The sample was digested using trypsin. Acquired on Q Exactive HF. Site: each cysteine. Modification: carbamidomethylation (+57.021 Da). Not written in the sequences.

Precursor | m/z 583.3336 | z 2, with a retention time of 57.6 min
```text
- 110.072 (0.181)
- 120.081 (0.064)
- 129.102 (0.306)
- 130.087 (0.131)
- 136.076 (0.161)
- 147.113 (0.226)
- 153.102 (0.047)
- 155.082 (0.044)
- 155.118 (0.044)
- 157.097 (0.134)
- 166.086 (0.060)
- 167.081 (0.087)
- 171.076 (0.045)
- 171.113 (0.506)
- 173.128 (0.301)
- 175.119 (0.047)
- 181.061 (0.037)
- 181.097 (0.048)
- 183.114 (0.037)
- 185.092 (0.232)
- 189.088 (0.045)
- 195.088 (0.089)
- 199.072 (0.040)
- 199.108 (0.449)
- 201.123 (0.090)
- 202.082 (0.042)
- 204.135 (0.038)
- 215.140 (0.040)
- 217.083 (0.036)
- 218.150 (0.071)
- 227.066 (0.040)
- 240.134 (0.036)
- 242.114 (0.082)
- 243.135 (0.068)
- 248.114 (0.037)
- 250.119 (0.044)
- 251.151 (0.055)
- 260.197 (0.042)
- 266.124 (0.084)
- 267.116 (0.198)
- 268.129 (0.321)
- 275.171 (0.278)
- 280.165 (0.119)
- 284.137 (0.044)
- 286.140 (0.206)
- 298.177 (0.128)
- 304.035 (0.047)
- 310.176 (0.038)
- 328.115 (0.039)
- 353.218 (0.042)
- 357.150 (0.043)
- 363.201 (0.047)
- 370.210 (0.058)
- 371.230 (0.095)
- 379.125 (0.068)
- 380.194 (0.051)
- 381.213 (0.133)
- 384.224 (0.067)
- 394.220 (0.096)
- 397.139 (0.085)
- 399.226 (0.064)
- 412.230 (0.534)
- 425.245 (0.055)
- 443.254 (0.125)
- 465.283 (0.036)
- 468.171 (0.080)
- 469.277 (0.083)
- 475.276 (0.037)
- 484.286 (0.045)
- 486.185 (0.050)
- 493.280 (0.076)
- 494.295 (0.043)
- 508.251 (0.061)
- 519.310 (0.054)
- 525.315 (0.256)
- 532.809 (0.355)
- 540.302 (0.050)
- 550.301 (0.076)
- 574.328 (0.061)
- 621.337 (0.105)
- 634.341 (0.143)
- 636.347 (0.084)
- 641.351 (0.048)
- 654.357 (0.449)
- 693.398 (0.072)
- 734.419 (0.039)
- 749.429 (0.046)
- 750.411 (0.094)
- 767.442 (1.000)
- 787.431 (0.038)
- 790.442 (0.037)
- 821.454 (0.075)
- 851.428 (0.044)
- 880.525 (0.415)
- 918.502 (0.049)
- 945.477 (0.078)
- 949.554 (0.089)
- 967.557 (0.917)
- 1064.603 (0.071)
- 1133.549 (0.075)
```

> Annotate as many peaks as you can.
y7 (767.442), y9 (967.557), y4 (412.230), a2 (171.113), b2 (199.108), y6 (654.357), y8 (880.525), y10++ (532.809), b3-H2O (268.129), y1-H2O (129.102), y3 (275.171), y5 (525.315), int(PS) (185.092), y1 (147.113), b3 (286.140), Imm-H (110.072), int(PS-CO) (157.097), b4-H2O (381.213), y1-NH3 (130.087), int(PSI) (298.177), int(SILE) (443.254), int(PSI-H2O) (280.165), y4-H2O (394.220), a4 (371.230), y7-NH3 (750.411), y2-NH3 (201.123), int(HG) (195.088), y9-H2O (949.554), int(PS-H2O) (167.081), y6-H2O (636.347), int(HGA) (266.124), int(LEIH) (493.280), y2 (218.150), y10 (1064.603), int(LE) (243.135), y7++ (384.224), b4 (399.226), p-H2O++ (574.328), int(IH) (251.151), int(EIH) (380.194), int(PSILE) (540.302), b2-H2O (181.097), b6 (641.351), y7-H2O (749.429), y9++ (484.286), b5-H2O (494.295), int(LE-CO) (215.140), y9-H2O++ (475.276)

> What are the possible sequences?
  TPSILEIHGAK: very strong, 99%